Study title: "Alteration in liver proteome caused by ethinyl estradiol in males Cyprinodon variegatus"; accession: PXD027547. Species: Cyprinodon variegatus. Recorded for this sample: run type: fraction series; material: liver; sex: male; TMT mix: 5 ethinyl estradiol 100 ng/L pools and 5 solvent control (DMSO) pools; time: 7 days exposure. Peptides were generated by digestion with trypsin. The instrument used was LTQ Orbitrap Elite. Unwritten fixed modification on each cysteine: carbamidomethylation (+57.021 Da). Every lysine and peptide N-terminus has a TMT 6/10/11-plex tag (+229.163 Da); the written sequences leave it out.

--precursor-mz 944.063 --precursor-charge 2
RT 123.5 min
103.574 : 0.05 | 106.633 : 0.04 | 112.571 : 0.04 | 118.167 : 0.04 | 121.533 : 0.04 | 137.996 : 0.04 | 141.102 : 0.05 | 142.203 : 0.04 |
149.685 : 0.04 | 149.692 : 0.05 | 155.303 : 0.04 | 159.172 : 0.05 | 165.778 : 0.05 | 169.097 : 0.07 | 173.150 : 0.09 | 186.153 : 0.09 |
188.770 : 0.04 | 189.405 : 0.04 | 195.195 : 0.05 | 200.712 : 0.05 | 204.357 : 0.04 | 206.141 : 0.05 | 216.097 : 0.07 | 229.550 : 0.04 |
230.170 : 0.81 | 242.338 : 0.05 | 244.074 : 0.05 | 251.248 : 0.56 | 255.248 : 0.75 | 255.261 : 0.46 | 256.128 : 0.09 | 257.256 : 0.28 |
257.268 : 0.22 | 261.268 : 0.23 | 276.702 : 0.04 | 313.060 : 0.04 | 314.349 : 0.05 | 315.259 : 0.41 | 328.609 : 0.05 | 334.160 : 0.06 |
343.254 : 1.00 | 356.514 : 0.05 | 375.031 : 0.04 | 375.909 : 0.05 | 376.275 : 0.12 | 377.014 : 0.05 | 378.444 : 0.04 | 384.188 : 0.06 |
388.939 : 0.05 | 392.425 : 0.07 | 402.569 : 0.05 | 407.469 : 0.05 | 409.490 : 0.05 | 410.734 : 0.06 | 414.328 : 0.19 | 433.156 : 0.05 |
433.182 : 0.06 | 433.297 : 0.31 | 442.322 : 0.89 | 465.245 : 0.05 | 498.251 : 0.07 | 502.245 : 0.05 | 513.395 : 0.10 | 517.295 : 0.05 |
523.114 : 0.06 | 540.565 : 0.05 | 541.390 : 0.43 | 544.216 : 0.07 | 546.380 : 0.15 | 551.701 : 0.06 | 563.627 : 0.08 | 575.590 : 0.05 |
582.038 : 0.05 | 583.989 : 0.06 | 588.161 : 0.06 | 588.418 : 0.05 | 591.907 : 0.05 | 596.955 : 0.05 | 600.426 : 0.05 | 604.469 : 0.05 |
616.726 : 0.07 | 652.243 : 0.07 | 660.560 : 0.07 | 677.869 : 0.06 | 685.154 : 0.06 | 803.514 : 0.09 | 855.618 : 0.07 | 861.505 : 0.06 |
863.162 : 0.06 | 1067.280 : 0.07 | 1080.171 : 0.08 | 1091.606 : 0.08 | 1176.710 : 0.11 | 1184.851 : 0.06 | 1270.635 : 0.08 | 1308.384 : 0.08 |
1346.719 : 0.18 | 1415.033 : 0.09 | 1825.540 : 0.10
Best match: IVVPASQCGSLIGK 50%; or LVVPASQCGSLIGK 50%
Fragment annotation for the first candidate:
- 230.170: intact tag
- 256.128: PAS internal
- 315.259: a1+
- 343.254: b1+
- 376.275: y1+
- 384.188: PASQ internal
- 414.328: a2+
- 433.297: y2+
- 442.322: b2+
- 513.395: a3+
- 541.390: b3+
- 544.216: PASQC internal
- 546.380: y3+
- 803.514: y6+
- 1091.606: y8+
- 1346.719: y11+